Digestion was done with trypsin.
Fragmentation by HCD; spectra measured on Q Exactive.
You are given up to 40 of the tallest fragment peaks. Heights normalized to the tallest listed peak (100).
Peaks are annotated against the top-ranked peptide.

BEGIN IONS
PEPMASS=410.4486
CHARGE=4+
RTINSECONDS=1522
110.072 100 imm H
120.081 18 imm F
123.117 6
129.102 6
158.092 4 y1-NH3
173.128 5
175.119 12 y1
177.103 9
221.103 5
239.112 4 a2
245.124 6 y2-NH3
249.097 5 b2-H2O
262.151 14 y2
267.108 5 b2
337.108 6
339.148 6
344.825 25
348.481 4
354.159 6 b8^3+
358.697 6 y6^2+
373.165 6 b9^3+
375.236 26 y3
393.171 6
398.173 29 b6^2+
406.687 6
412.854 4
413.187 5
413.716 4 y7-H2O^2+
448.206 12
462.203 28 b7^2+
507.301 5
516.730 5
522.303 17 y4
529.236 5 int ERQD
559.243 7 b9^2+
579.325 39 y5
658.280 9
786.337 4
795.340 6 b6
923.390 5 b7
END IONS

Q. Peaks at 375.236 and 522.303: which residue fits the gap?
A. Measured gap 147.067 versus residue mass 147.068: a match to phenylalanine (F).

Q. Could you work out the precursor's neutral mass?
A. Subtract 1.00728 from the m/z and multiply the result by 4: 1637.765 Da.

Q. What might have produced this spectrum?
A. HEERQDQHGFISR, 99%

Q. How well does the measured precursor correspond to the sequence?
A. Calculation gives m/z 410.4487, hence an error of -0.3 ppm.

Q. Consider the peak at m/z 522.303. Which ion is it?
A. You are looking at y4 at m/z 522.303, which corresponds to the last 4 residues (FISR), charge 1+.

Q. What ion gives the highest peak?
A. m/z 110.072 represents imm H, namely the immonium ion of histidine.

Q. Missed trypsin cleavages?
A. The count is 1, after R4.